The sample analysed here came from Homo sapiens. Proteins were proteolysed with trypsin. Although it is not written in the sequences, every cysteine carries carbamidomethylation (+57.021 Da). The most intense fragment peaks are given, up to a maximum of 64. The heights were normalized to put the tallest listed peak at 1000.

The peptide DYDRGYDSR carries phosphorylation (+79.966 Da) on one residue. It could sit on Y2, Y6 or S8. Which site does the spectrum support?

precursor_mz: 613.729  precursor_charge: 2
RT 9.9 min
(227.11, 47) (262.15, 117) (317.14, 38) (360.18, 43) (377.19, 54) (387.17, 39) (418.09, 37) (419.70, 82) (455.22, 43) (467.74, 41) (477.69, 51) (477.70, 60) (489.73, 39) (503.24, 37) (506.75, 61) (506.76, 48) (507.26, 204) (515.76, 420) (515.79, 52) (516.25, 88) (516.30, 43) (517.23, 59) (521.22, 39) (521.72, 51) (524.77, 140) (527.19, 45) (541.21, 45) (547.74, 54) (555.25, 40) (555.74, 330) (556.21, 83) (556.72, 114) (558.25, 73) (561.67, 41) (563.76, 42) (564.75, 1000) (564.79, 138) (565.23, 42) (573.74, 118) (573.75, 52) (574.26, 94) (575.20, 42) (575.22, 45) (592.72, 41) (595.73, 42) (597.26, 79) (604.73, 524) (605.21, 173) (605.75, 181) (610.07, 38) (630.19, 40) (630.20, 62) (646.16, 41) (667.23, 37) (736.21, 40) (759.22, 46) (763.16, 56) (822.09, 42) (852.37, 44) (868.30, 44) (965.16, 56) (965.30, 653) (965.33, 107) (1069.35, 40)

Evidence: y5 at 597.26 and b4 at 630.19. Fits Y2. Does not fit Y6. Take y2 at 262.15, y5 at 597.26 and b7 at 965.30: this evidence fits Y2 and not S8. Y2 bears the modification, and the peptide is DY(ph)DRGYDSR.

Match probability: 95%
Explained peaks:
262.15: y2
556.21: y8++
597.26: y5
605.21: precursor-NH3++
630.19: b4
965.30: b7